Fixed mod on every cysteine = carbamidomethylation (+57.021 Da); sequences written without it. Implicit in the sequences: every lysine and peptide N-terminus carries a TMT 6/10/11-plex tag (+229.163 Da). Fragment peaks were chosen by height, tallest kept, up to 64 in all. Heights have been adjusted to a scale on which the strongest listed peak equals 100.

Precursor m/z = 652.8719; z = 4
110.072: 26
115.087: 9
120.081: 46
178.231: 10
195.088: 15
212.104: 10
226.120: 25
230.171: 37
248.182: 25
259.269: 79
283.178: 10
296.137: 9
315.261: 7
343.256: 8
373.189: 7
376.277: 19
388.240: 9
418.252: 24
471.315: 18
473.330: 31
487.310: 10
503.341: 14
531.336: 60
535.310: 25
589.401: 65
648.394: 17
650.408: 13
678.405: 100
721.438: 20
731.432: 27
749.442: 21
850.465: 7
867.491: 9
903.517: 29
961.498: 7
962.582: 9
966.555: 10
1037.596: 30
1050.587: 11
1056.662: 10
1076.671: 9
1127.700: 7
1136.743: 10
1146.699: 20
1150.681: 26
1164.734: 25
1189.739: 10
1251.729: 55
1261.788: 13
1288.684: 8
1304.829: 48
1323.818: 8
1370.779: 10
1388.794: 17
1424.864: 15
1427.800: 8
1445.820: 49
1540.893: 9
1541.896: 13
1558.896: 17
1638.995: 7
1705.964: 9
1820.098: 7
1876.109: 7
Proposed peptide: STIFPQFIGHTIAVYDGRK
Confidence: very high
Theoretical neutral mass: 2607.4579 Da | Cleavages seen: 14 of 18 | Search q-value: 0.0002 | Organism: Bacillus subtilis | Residues whose order the peaks leave open: S1-T2, P5-Q6, Y15-D16, G17-R18
Fragment matches:
110.072: 26 = imm. H
115.087: 9 = ?
120.081: 46 = imm. F
178.231: 10 = ?
195.088: 15 = internal-GH
212.104: 10 = ?
226.120: 25 = internal-PQ
230.171: 37 = tag ion
248.182: 25 = ?
259.269: 79 = ?
283.178: 10 = ?
296.137: 9 = internal-GHT
315.261: 7 = ?
343.256: 8 = ?
373.189: 7 = internal-FPQ
376.277: 19 = y1
388.240: 9 = ?
418.252: 24 = b2
471.315: 18 = ?
473.330: 31 = ?
487.310: 10 = ?
503.341: 14 = a3
531.336: 60 = b3
535.310: 25 = ?
589.401: 65 = y3
648.394: 17 = ?
650.408: 13 = a4
678.405: 100 = b4
721.438: 20 = ?
731.432: 27 = ?
749.442: 21 = ?
850.465: 7 = y5-NH3
867.491: 9 = y5
903.517: 29 = b6
961.498: 7 = ?
962.582: 9 = ?
966.555: 10 = y6
1037.596: 30 = y7
1050.587: 11 = b7
1056.662: 10 = ?
1076.671: 9 = ?
1127.700: 7 = ?
1136.743: 10 = ?
1146.699: 20 = ?
1150.681: 26 = y8
1164.734: 25 = ?
1189.739: 10 = ?
1251.729: 55 = y9
1261.788: 13 = ?
1288.684: 8 = ?
1304.829: 48 = ?
1323.818: 8 = ?
1370.779: 10 = y10-H2O
1388.794: 17 = y10
1424.864: 15 = ?
1427.800: 8 = y11-H2O
1445.820: 49 = y11
1540.893: 9 = y12-H2O
1541.896: 13 = y12-H2O iso1
1558.896: 17 = y12
1638.995: 7 = ?
1705.964: 9 = y13
1820.098: 7 = ?
1876.109: 7 = ?

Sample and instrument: Sample origin: Bacillus subtilis PY79. Protease: trypsin. Which instrument? Orbitrap Fusion.